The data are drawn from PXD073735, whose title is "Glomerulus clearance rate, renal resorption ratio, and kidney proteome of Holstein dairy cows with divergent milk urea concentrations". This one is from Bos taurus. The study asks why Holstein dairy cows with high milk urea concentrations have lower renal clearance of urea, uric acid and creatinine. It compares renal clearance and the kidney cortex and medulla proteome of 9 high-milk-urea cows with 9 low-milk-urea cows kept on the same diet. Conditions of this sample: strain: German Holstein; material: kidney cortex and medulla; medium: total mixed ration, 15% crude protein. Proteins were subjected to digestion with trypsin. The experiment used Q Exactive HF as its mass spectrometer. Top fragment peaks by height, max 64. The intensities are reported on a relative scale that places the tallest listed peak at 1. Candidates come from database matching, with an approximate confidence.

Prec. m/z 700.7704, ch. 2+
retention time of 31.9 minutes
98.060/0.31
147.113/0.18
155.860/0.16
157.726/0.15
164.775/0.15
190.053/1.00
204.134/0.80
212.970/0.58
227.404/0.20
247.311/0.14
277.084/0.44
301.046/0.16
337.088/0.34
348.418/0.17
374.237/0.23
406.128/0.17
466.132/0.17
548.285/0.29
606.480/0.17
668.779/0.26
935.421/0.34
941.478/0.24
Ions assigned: 147.113 [y(1)], 204.134 [y(2)], 374.237 [y(4)], 548.285 [y(5)], 935.421 [y(8)], 190.053 [b(1)], 337.088 [b(2)], 466.132 [b(3)], 277.084 [int. M[Oxidation]E], 406.128 [int. M[Oxidation]EE]
Proposed peptide: [Acetyl]-M[Oxidation]M[Oxidation]EEEEC[Propionamide]GLGK (0.99)
Explained intensity: 59%
Bond coverage: 7 of 10
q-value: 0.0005
Protein: Adenosine 5'-monophosphoramidase HINT3 (HINT3, Q2YDJ4)
Species: Bos taurus